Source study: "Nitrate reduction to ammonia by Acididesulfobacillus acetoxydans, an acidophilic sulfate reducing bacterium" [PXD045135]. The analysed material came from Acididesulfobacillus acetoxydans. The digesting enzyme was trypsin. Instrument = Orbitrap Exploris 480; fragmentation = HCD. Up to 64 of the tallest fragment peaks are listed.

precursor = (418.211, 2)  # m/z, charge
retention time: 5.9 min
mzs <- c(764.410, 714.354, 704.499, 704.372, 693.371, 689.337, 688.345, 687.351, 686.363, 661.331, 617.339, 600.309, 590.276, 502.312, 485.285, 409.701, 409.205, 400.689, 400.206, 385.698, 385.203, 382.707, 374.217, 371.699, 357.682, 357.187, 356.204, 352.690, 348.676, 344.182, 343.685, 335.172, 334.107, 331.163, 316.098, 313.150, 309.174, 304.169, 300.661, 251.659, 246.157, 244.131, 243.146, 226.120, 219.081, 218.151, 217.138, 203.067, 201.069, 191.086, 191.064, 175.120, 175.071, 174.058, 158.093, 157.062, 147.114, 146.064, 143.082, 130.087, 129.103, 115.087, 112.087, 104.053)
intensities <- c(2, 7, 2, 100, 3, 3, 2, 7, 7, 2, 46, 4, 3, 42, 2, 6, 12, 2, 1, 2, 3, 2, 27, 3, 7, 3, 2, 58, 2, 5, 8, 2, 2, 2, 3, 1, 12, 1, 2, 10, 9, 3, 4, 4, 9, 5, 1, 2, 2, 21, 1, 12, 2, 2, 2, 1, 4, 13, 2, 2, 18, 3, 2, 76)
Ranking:
1. MSDKQAR (99%)
Modified residues: none; Theoretical neutral mass: 834.4018 Da; Bond coverage: 6 of 6; Observed mass: 834.407 Da; Order not fixed by the main ion series: none
Annotated peaks:
704.372 → y6
104.053 → immonium M
352.690 → y6^2
617.339 → y5
502.312 → y4
374.217 → y3
191.086 → a2
309.174 → y5^2
409.205 → prec-18^2
175.120 → y1
251.659 → y4^2
246.157 → y2
219.081 → b2
343.685 → y6-18^2
687.351 → y6-17
686.363 → y6-18
409.701 → prec-17^2
243.146 → y4-17^2
600.309 → y5-17
244.131 → int(DK)
357.187 → y3-17
316.098 → b3-18
334.107 → b3
112.087 → immonium R-17
485.285 → y4-17
356.204 → y3-18
331.163 → int(SDK)
158.093 → y1-17
300.661 → y5-17^2
203.067 → int(SD)
201.069 → b2-18
175.071 → int(SD-28)
313.150 → int(SDK-18)